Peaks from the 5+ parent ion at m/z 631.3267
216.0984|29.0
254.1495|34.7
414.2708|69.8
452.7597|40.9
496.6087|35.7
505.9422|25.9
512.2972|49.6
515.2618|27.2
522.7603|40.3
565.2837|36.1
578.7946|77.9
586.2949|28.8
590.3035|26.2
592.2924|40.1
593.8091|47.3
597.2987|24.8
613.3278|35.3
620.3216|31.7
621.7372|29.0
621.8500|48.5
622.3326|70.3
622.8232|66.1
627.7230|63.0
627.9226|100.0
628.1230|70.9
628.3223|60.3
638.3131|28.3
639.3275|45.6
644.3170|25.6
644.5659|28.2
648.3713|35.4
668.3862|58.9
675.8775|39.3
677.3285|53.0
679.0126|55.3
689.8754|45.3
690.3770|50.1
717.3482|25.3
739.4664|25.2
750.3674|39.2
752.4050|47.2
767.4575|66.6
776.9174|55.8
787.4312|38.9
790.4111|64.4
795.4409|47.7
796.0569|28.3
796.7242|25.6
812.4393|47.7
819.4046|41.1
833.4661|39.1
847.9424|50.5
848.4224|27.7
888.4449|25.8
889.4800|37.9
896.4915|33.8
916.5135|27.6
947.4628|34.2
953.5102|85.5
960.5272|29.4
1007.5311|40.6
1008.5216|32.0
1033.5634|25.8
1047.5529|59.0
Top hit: RLQNVGVHVTHHHVEDGFHGTFSFPGLK
Match probability: 0.99
Modified residues: none
Theoretical neutral mass: 3151.5853 Da
Precursor error: +3.8 ppm
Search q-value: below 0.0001
Source protein: Arylacetamide deacetylase (Aadac, Q99PG0)
Location: 354-381
Protein's organism: Mus musculus
Measured neutral mass: 3151.597 Da
Order taken from the database: R1-N4, V5-G6, T10-H12, V14-D16, F18-H19, S23-F24, P25-K28
Fragment matches: 414.2708 -> y4, 452.7597 -> b8(2+), 505.9422 -> b13(3+), 512.2972 -> b4, 592.2924 -> y16(3+), 620.3216 -> b16(3+), 627.7230 -> precursor-H2O(5+), 627.9226 -> precursor-NH3(5+), 628.1230 -> precursor-NH3(5+) isotope, 628.3223 -> precursor-NH3(5+) 2nd isotope, 639.3275 -> b17(3+), 648.3713 -> y6, 668.3862 -> b6, 689.8754 -> b12(2+), 690.3770 -> b12(2+) isotope, 717.3482 -> y19(3+), 750.3674 -> y20(3+), 767.4575 -> b7, 795.4409 -> y7, 796.0569 -> y21(3+), 819.4046 -> y15(2+), 896.4915 -> y8, 947.4628 -> y17-H2O(2+), 953.5102 -> y9

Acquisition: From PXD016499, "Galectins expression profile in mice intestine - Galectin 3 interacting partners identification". Sample: Mus musculus. The sample: strain: C57BL/6; material: jejunum enterocytes. The sample was digested using trypsin. The fragments were produced by HCD.